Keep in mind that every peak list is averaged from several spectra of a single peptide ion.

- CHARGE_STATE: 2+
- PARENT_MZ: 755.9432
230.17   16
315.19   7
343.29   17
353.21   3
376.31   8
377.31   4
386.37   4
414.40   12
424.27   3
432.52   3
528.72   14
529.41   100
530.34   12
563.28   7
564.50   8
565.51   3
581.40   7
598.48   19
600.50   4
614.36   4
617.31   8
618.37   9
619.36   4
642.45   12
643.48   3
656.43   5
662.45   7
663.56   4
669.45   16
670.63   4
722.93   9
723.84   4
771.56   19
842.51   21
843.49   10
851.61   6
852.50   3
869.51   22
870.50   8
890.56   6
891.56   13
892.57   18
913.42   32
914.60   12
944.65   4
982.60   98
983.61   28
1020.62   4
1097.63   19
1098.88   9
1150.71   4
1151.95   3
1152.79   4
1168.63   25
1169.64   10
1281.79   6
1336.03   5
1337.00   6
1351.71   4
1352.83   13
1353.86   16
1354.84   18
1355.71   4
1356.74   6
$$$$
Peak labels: a_1 315.19; b_1 343.29; a_2 386.37; b_2 414.40; b_3 529.41; b_3 iso1 530.34; y_6-NH3 581.40; y_6 598.48; a_4 614.36; b_4 642.45; b_4 iso1 643.48; y_7 669.45; y_7 iso1 670.63; b_5 771.56; b_6 842.51; b_6 iso1 843.49; y_9-H2O 851.61; y_9 869.51; y_9 iso1 870.50; b_7 913.42; b_7 iso1 914.60; y_10 982.60; y_10 iso1 983.61; y_11 1097.63; y_12-H2O 1150.71; b_10 1152.79; y_12 1168.63; y_12 iso1 1169.64
ID: (+229.16)-LADLEAAPAALAR
Confidence in the match: secure
Molecular formula: C64[13C]4H116N17[15N]O20
Monoisotopic mass: 1509.8718 Da
Cleavages seen: 8 of 12
Source protein: Phosphoenolpyruvate carboxylase 2 (PEP4, P51059)
Location: 564-576
Residues whose order the peaks leave open: P8-A10, L11-R13

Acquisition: Sample: Zea mays. Fragment ions were generated by CID. Expect fragment mass errors of up to 0.5 m/z.